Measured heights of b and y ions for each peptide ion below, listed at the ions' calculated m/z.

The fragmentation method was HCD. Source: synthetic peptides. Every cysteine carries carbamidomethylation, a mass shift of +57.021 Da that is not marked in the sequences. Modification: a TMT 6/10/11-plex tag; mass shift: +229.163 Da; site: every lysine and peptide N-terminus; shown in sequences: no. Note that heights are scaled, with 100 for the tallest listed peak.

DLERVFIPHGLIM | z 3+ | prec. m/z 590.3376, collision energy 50
150.058  3 y1
263.142  2 y2
345.197  8 b1
372.216  25 b4++
421.750  19 b5++
458.281  4 b2
495.285  100 b6++
551.827  59 b7++
587.324  7 b3
600.353  6 b8++
743.425  1 b4
989.562  4 b6

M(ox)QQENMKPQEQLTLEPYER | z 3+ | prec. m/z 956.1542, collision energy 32
175.119  43 y1
304.162  3 y2
377.206  6 b1
564.278  100 y4
682.857  57 b7++
693.320  14 y5
731.383  3 b8++
751.878  9 y12++
762.365  3 b4
795.413  9 b9++
806.404  11 y6
859.934  11 b10++
876.408  6 b5
907.452  23 y7
923.963  23 b11++
930.507  14 y13++
980.505  11 b12++
996.027  9 y14++
1007.449  6 b6
1020.536  14 y8
1031.029  14 b13++
1053.049  17 y15++
1087.571  9 b14++
1117.570  9 y16++
1148.595  17 y9
1152.092  34 b15++
1181.599  9 y17++
1245.628  11 y18++
1277.637  11 y10
1346.672  6 b18++
1364.707  3 b7
1405.696  3 y11
1502.749  57 y12

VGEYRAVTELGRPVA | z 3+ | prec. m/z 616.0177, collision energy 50
189.123  12 y2
286.176  38 y3
329.239  36 b1
386.260  38 b2
417.737  17 b5++
442.277  5 y4
453.256  7 b6++
499.299  12 y5
502.790  7 b7++
515.303  100 b3
553.314  10 b8++
612.383  29 y6
617.835  28 b9++
666.375  5 y12++
678.366  23 b4
702.888  5 b11++
741.425  10 y7
842.473  24 y8
941.541  13 y9
1012.579  10 y10

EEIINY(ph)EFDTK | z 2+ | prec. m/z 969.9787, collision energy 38
359.213  37 b1
376.276  31 y1
477.323  96 y2
488.255  100 b2
592.350  14 y3
601.339  58 b3
714.424  30 b4
739.419  13 y4
828.466  18 b5
868.461  8 y5
1071.496  5 b6
1111.491  5 y6
1200.539  5 b7
1225.534  8 y7
1338.618  6 y8
1347.607  2 b8
1451.702  3 y9
1462.634  8 b9
1580.745  1 y10

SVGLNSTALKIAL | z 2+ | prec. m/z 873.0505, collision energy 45
317.202  100 b1
416.271  37 b2
429.305  2 y6++
473.292  62 b3
586.376  26 b4
673.481  12 y4
700.419  26 b5
714.953  1 y12++
715.443  5 b10++
786.565  4 y5
787.451  15 b6
857.602  2 y6
888.499  19 b7
959.536  18 b8
1045.682  1 y8
1072.620  8 b9

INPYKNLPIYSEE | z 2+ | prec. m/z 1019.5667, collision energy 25
277.103  2 y2
343.254  38 b1
364.135  2 y3
457.297  38 b2
527.198  8 y4
554.350  2 b3
594.861  9 b6++
651.403  80 b7++
699.929  9 b8++
717.413  5 b4
737.335  55 y6
756.471  100 b9++
791.422  3 y11++
838.003  88 b10++
848.443  4 y12++
850.419  6 y7
881.519  43 b11++
946.040  86 b12++
964.462  2 y8
1074.671  5 b5
1188.714  6 b6
1301.798  22 b7
1511.935  1 b9
1581.836  3 y11
1695.879  1 y12

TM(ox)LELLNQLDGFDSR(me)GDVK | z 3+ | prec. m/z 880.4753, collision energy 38
331.218  14 b1
376.276  14 y1
409.258  3 y5++
452.774  98 y6++
475.344  33 y2
478.253  3 b2
510.288  3 y7++
590.371  4 y3
612.333  100 y9++
647.393  19 y4
669.846  3 y10++
720.380  11 b4
726.388  4 y11++
790.418  2 y12++
833.464  13 b5
847.439  11 y13++
903.981  8 y14++
946.548  9 b6
960.523  9 y15++
1025.044  7 y16++
1060.591  4 b7
1081.586  4 y17++
1083.041  4 b17++
1188.650  3 b8
1223.658  8 y9
1338.685  4 y10
1416.761  5 b10
1451.769  2 y11

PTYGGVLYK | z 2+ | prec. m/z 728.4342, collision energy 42
376.276  100 y1
428.271  49 b2
539.339  71 y2
591.334  25 b3
648.355  25 b4
652.423  52 y3
705.377  65 b5
751.492  8 y4
804.445  53 b6
808.513  16 y5
865.534  26 y6
917.529  33 b7
1028.598  16 y7
1080.593  8 b8
1129.646  5 y8

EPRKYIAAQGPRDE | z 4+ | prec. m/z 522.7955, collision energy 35
148.060  2 y1
263.087  1 y2
359.213  53 b1
439.608  2 b7+++
463.287  3 b8+++
505.973  9 b9+++
516.241  4 y4
524.980  9 b10+++
557.331  3 b11+++
573.263  10 y5
577.323  100 y13+++
694.427  1 b8++
701.321  3 y6
772.358  4 y7
843.396  4 y8

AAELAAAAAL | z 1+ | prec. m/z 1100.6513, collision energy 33
301.207  17 b1
372.244  18 b2
501.287  75 b3
614.371  75 b4
685.408  100 b5
756.445  96 b6
827.482  85 b7
898.520  58 b8
969.557  25 b9

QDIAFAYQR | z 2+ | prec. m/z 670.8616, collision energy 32
175.119  65 y1
303.178  7 y2
358.229  30 b1
466.241  7 y3
473.256  100 b2
537.278  11 y4
586.340  31 b3
657.377  69 b4
684.346  16 y5
755.383  30 y6
804.445  61 b5
868.468  89 y7
875.482  91 b6
983.495  42 y8
1038.546  33 b7
1166.604  20 b8

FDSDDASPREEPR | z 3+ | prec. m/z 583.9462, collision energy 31
175.119  7 y1
272.172  96 y2
377.239  2 b1
392.209  4 y6++
401.214  2 y3
435.725  1 y7++
471.244  81 y8++
492.266  9 b2
528.757  25 y9++
530.257  2 y4
579.298  2 b3
610.791  2 b9++
629.787  10 y11++
675.312  7 b10++
687.300  2 y12++
694.325  18 b4
739.833  100 b11++
788.360  3 b12++
809.352  51 b5
880.389  6 b6
967.421  5 b7

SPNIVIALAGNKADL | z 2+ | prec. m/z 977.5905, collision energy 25
317.202  34 b1
528.298  3 b3
641.382  18 b4
675.424  3 y4
740.450  24 b5
819.011  15 b12++
819.493  18 y14++
846.488  23 y6
853.534  22 b6
854.530  26 b13++
912.043  100 b14++
917.525  20 y7
924.572  15 b7
1030.609  13 y8
1037.656  14 b8
1101.646  18 y9
1108.693  12 b9
1165.714  1 b10
1214.731  15 y10
1313.799  10 y11
1426.883  2 y12
1637.979  12 y14

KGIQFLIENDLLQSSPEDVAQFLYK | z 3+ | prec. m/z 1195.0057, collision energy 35
376.276  16 y1
379.270  1 b3++
443.300  6 b4++
516.834  14 b5++
539.339  21 y2
573.376  27 b6++
587.428  4 b1
629.918  21 b7++
644.450  1 b2
652.423  15 y3
694.439  17 b8++
719.893  3 y10++
751.461  9 b9++
757.534  5 b3
799.492  20 y4
808.974  100 b10++
865.516  39 b11++
885.592  7 b4
922.058  20 b12++
927.550  13 y5
986.088  12 b13++
998.587  21 y6
1029.604  4 b14++
1032.661  7 b5
1073.120  1 b15++
1097.656  9 y7
1145.745  11 b6
1186.167  1 b17++
1212.683  6 y8
1243.681  3 b18++
1258.829  9 b7
1341.725  3 y9
1387.871  6 b8
1438.778  30 y10
1501.914  3 b9
1525.810  10 y11
1612.842  13 y12
1616.941  9 b10
1730.025  4 b11
1740.901  4 y13
1843.109  3 b12
1853.985  2 y14
1971.168  1 b13